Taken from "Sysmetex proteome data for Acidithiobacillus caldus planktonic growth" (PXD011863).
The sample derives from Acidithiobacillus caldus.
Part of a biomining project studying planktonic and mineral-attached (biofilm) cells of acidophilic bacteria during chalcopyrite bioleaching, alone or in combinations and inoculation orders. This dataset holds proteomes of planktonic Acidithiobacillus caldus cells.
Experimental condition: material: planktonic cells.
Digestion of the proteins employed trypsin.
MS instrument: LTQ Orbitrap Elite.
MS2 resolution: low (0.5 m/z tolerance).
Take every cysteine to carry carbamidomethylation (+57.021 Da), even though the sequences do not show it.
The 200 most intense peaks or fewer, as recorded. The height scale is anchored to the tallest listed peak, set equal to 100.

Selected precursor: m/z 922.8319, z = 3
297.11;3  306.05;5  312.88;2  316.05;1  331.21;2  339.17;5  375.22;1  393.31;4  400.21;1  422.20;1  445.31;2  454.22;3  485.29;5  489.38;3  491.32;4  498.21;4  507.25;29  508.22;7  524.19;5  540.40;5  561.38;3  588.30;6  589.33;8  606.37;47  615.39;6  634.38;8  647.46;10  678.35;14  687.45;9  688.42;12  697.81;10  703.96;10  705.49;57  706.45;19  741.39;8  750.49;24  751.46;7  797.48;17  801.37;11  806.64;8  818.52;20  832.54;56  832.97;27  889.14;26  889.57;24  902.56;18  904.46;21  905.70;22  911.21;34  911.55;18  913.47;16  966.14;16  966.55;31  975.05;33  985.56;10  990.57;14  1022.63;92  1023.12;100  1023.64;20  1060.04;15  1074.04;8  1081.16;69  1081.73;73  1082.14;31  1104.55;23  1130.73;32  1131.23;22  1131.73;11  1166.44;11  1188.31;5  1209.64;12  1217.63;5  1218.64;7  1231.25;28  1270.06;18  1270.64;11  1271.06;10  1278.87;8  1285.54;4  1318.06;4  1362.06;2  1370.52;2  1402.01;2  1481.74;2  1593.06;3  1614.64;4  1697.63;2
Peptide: (+43.01)-GGRPLLIIAEDVEGEALATLVVNSMR
Estimated confidence: high, 85%
Alternative assignments: another sequence or form - very low, 15%
Calculated monoisotopic mass: 2765.4746 Da | Bonds covered: 10 of 25 | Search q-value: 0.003 | Precursor neutral mass: 2765.474 Da | Order taken from the database: G1-I7, I8-E13, G14-E15, A18-T19, N23-S24, M25-R26
Annotated peaks:
mz,ion
1022.63,b(20)-H2O^2+
1081.16,b(21)^2+
705.49,y(6)
832.54,b(16)^2+
606.37,y(5)
975.05,b(19)^2+
1130.73,b(22)^2+
507.25,y(4)
1231.25,b(24)^2+
889.14,b(17)^2+
750.49,b(7)
818.52,y(7)
706.45,y(6) 13C
902.56,y(8)-NH3
966.14,b(19)-H2O^2+
990.57,y(9)
688.42,y(6)-NH3
703.96,b(13)^2+
687.45,y(6)-H2O
589.33,y(5)-NH3
751.46,b(7) 13C
508.22,y(4) 13C
588.30,y(5)-H2O
489.38,y(4)-H2O
1593.06,b(15)
297.11,b(3)-NH3